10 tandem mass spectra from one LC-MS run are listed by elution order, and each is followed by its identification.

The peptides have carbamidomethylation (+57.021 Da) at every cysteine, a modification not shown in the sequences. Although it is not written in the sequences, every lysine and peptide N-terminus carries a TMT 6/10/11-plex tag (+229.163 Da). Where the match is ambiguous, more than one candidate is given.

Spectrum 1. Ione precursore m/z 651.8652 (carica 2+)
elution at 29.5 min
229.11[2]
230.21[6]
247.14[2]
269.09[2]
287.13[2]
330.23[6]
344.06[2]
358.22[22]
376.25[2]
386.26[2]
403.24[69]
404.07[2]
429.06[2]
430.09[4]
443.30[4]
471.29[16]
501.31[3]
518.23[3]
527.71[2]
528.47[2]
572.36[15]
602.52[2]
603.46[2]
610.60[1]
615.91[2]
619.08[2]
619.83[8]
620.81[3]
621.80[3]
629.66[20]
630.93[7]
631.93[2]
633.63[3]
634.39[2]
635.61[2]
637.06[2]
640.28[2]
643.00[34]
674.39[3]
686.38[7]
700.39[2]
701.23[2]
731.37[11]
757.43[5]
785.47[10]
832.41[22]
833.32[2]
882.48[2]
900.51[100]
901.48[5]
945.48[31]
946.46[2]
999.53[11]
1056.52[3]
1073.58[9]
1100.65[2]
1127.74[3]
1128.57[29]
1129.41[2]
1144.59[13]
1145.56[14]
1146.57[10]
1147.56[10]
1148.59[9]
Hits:
1. QLTGGVDVER	0.99
Labelled peaks: 403.24 -> y(3), 518.23 -> y(4), 674.39 -> y(6), 731.37 -> y(7), 832.41 -> y(8), 945.48 -> y(9), 358.22 -> b(1), 471.29 -> b(2), 572.36 -> b(3), 686.38 -> b(5), 785.47 -> b(6), 900.51 -> b(7), 999.53 -> b(8), 1128.57 -> b(9), 287.13 -> y(2)-NH3, 386.26 -> y(3)-NH3, 501.31 -> y(4)-NH3, 882.48 -> b(7)-H2O, 330.23 -> a(1), 443.30 -> a(2), 757.43 -> a(6), 643.00 -> precursor-H2O^2, 404.07 -> y(3)+i, 833.32 -> y(8)+i, 901.48 -> b(7)+i, 946.46 -> y(9)+i, 1129.41 -> b(9)+i

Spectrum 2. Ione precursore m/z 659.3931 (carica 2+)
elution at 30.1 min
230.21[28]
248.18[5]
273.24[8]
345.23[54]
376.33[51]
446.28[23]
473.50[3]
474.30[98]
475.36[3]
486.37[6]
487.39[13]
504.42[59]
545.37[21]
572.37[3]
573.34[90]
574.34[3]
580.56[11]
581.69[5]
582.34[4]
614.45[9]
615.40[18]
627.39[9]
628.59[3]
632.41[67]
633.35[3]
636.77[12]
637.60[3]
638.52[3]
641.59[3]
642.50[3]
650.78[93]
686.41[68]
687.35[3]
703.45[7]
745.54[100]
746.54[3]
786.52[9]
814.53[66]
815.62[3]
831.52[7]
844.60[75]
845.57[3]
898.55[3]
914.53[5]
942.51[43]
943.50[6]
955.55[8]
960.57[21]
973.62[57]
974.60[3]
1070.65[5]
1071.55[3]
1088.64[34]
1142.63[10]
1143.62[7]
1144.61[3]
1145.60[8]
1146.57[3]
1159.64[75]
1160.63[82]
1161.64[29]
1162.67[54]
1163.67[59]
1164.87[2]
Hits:
1. DEVLQQK	0.99
Labelled peaks: 376.33 -> y(1), 504.42 -> y(2), 632.41 -> y(3), 745.54 -> y(4), 844.60 -> y(5), 973.62 -> y(6), 345.23 -> b(1), 474.30 -> b(2), 573.34 -> b(3), 686.41 -> b(4), 814.53 -> b(5), 942.51 -> b(6), 486.37 -> y(2)-H2O, 614.45 -> y(3)-H2O, 615.40 -> y(3)-NH3, 955.55 -> y(6)-H2O, 446.28 -> a(2), 545.37 -> a(3), 786.52 -> a(5), 914.53 -> a(6), 487.39 -> y(2)-NH3 or y(6)^2, 650.78 -> precursor-H2O^2, 475.36 -> b(2)+i, 574.34 -> b(3)+i, 633.35 -> y(3)+i, 687.35 -> b(4)+i, 746.54 -> y(4)+i, 815.62 -> b(5)+i, 845.57 -> y(5)+i, 943.50 -> b(6)+i, 974.60 -> y(6)+i

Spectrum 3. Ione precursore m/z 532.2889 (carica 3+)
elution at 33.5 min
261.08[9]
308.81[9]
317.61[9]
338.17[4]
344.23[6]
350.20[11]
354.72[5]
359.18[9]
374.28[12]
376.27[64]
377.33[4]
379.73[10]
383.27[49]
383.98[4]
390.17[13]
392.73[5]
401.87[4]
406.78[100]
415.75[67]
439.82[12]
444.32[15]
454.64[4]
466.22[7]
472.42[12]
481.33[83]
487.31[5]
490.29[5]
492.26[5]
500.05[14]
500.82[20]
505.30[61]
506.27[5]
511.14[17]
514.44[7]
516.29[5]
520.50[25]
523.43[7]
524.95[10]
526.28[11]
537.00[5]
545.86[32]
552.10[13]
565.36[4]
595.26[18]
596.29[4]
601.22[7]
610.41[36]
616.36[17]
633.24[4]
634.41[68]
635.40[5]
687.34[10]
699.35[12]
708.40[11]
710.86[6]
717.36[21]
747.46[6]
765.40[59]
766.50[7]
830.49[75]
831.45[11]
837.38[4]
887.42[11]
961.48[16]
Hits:
1. SNGQTIMEEK	0.99
Labelled peaks: 376.27 -> y(1), 505.30 -> y(2), 634.41 -> y(3), 765.40 -> y(4), 383.27 -> y(4)^2, 439.82 -> y(5)^2, 490.29 -> y(6)^2, 616.36 -> b(4), 717.36 -> b(5), 830.49 -> b(6), 415.75 -> b(6)^2, 961.48 -> b(7), 481.33 -> b(7)^2, 545.86 -> b(8)^2, 610.41 -> b(9)^2, 487.31 -> y(2)-H2O, 747.46 -> y(4)-H2O, 699.35 -> b(5)-H2O, 350.20 -> b(5)-H2O^2, 406.78 -> b(6)-H2O^2, 472.42 -> b(7)-H2O^2, 359.18 -> b(5)^2 or y(1)-NH3, 526.28 -> precursor-H2O^3, 377.33 -> y(1)+i, 506.27 -> y(2)+i, 635.40 -> y(3)+i, 766.50 -> y(4)+i, 831.45 -> b(6)+i

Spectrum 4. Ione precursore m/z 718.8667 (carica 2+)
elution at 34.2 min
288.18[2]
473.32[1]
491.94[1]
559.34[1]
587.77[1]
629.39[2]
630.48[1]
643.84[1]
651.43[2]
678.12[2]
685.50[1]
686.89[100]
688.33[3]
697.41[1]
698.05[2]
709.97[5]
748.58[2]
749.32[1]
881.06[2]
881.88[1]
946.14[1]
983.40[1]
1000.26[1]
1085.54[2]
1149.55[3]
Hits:
1. SIEEAM[+15.9949]NEIR	0.90
Labelled peaks: 288.18 -> y(2), 559.34 -> b(3), 688.33 -> b(4), 1149.55 -> b(8), 709.97 -> precursor-H2O^2

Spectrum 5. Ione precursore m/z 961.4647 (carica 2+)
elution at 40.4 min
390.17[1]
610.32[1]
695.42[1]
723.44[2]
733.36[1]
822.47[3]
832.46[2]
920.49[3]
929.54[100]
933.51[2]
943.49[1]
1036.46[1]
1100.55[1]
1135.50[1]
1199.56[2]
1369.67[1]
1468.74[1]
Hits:
1. CYGIVTM[+15.9949]SSSTEVSR	0.90
Labelled peaks: 610.32 -> b(3), 723.44 -> b(4), 822.47 -> b(5)

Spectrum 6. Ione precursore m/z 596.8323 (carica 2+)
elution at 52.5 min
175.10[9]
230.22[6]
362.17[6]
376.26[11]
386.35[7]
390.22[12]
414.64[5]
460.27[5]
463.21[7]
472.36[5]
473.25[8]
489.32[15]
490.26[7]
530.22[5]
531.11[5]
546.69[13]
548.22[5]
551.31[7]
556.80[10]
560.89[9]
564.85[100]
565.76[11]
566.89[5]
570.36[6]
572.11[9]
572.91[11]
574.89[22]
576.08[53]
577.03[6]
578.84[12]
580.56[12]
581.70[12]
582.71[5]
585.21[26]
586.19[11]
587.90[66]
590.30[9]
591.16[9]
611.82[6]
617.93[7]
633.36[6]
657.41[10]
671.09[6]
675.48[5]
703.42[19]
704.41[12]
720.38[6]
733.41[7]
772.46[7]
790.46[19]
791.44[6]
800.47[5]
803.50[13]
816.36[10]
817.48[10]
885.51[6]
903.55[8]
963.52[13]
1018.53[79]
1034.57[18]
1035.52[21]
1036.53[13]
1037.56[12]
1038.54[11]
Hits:
1. CVTLSLDR	0.99
Labelled peaks: 175.10 -> y(1), 704.41 -> y(6), 803.50 -> y(7), 390.22 -> b(1), 489.32 -> b(2), 590.30 -> b(3), 703.42 -> b(4), 790.46 -> b(5), 903.55 -> b(6), 1018.53 -> b(7), 472.36 -> y(4)-H2O, 473.25 -> y(4)-NH3, 772.46 -> b(5)-H2O, 885.51 -> b(6)-H2O, 362.17 -> a(1), 675.48 -> a(4), 587.90 -> precursor-H2O^2, 791.44 -> b(5)+i

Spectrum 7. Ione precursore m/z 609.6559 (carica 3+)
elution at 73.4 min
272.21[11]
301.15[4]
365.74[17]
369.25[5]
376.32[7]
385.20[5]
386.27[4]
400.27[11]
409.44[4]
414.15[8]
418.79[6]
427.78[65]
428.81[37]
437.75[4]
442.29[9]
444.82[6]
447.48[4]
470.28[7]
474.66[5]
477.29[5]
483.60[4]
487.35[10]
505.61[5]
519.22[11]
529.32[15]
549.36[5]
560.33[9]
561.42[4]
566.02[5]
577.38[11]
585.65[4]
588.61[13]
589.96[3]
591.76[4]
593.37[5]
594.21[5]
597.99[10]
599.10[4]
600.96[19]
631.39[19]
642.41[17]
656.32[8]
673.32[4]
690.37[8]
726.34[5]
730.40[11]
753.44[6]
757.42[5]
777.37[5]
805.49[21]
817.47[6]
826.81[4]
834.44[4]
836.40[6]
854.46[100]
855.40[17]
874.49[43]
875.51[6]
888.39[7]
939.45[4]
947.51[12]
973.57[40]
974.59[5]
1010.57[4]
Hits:
1. CLGAVSGVPTWTGHR	0.99
Labelled peaks: 369.25 -> y(3), 470.28 -> y(4), 656.32 -> y(5), 757.42 -> y(6), 854.46 -> y(7), 427.78 -> y(7)^2, 477.29 -> y(8)^2, 1010.57 -> y(9), 549.36 -> y(10)^2, 442.29 -> y(13)^3, 560.33 -> b(3), 631.39 -> b(4), 730.40 -> b(5), 365.74 -> b(5)^2, 817.47 -> b(6), 874.49 -> b(7), 437.75 -> b(7)^2, 973.57 -> b(8), 487.35 -> b(8)^2, 836.40 -> y(7)-H2O, 577.38 -> b(10)-H2O^2, 561.42 -> b(3)+i, 855.40 -> y(7)+i, 875.51 -> b(7)+i, 974.59 -> b(8)+i

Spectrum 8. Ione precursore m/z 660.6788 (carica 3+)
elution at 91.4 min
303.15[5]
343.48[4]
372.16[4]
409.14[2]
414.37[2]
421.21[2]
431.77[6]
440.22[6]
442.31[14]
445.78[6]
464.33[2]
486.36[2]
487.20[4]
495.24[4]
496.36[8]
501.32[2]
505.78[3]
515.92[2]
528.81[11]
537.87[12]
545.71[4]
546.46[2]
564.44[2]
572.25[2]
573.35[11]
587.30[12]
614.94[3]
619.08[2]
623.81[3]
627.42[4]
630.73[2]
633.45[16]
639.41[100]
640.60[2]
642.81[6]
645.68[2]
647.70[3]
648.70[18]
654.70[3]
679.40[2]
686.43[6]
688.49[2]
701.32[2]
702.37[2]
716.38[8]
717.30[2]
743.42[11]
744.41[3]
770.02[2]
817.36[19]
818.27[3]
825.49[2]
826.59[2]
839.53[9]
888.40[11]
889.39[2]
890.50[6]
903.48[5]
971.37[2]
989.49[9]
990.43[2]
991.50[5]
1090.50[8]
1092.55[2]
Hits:
1. LVPM[+15.9949]GFTTATEFHQR	0.99
Labelled peaks: 303.15 -> y(2), 440.22 -> y(3), 587.30 -> y(4), 716.38 -> y(5), 817.36 -> y(6), 888.40 -> y(7), 989.49 -> y(8), 495.24 -> y(8)^2, 1090.50 -> y(9), 545.71 -> y(9)^2, 770.02 -> y(13)^2, 442.31 -> b(2), 686.43 -> b(4), 743.42 -> b(5), 890.50 -> b(6), 991.50 -> b(7), 496.36 -> b(7)^2, 1092.55 -> b(8), 839.53 -> b(13)^2, 903.48 -> b(14)^2, 537.87 -> b(8)-H2O^2, 573.35 -> b(9)-H2O^2, 414.37 -> a(2), 717.30 -> y(5)+i, 744.41 -> b(5)+i, 818.27 -> y(6)+i, 889.39 -> y(7)+i, 990.43 -> y(8)+i

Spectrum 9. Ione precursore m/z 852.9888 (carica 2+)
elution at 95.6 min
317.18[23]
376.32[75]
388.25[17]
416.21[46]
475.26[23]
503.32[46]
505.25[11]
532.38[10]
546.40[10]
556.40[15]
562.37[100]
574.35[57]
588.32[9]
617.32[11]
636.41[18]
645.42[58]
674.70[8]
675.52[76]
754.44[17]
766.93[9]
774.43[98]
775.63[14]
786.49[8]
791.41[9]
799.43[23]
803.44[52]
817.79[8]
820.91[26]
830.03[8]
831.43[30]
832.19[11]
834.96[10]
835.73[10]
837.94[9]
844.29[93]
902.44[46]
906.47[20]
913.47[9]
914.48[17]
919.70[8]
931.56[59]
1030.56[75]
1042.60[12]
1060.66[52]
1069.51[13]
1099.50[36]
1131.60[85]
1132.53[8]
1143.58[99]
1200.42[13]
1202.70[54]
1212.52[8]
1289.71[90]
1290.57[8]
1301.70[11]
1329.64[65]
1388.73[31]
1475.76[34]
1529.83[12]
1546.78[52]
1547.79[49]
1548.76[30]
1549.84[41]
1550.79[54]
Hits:
1. SVSAAEQQLWK	0.99
Labelled peaks: 376.32 -> y(1), 562.37 -> y(2), 675.52 -> y(3), 803.44 -> y(4), 931.56 -> y(5), 1060.66 -> y(6), 1131.60 -> y(7), 1202.70 -> y(8), 1289.71 -> y(9), 1388.73 -> y(10), 317.18 -> b(1), 416.21 -> b(2), 503.32 -> b(3), 574.35 -> b(4), 645.42 -> b(5), 774.43 -> b(6), 902.44 -> b(7), 1030.56 -> b(8), 1143.58 -> b(9), 1329.64 -> b(10), 786.49 -> y(4)-NH3, 914.48 -> y(5)-NH3, 1042.60 -> y(6)-H2O, 636.41 -> y(9)-H2O^2, 556.40 -> b(4)-H2O, 388.25 -> a(2), 475.26 -> a(3), 546.40 -> a(4), 1301.70 -> a(10), 844.29 -> precursor-H2O^2, 1132.53 -> y(7)+i, 1290.57 -> y(9)+i

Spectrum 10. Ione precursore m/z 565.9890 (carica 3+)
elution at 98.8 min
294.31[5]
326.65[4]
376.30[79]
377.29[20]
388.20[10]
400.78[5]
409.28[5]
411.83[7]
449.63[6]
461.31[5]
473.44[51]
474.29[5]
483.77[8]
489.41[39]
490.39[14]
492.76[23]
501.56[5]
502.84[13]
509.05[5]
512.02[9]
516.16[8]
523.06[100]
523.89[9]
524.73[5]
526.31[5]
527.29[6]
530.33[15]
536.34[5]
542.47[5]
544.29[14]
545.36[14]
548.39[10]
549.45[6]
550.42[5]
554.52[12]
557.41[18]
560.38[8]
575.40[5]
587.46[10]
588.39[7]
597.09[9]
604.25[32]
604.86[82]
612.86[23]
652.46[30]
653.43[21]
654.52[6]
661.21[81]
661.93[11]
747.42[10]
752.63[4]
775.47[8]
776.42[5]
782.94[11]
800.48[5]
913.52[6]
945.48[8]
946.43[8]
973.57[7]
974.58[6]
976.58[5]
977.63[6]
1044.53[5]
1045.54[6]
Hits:
1. CQGQLEVYLK	0.99
Labelled peaks: 376.30 -> y(1), 489.41 -> y(2), 652.46 -> y(3), 575.40 -> b(3), 945.48 -> b(6), 473.44 -> b(6)^2, 1044.53 -> b(7), 523.06 -> b(7)^2, 604.25 -> b(8)^2, 661.21 -> b(9)^2, 557.41 -> b(3)-H2O, 377.29 -> y(1)+i

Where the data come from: Sample source (organism): Homo sapiens. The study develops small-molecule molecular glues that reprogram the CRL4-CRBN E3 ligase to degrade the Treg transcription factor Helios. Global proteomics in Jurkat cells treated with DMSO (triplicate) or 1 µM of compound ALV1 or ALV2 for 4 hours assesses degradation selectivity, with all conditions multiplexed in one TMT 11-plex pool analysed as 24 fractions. Recorded for this sample: run type: fraction series; strain: Jurkat; material: cells; health: T-cell acute lymphoblastic leukemia cell line; time: 4 hours; tmt channels: vehicle (DMSO) x3, ALV1 1 µM, ALV2 1 µM; fraction: 3. Digestion enzyme: trypsin. Spectra were acquired by CID fragmentation; the instrument was Orbitrap Fusion Lumos. Fragment tolerance: 0.5 m/z.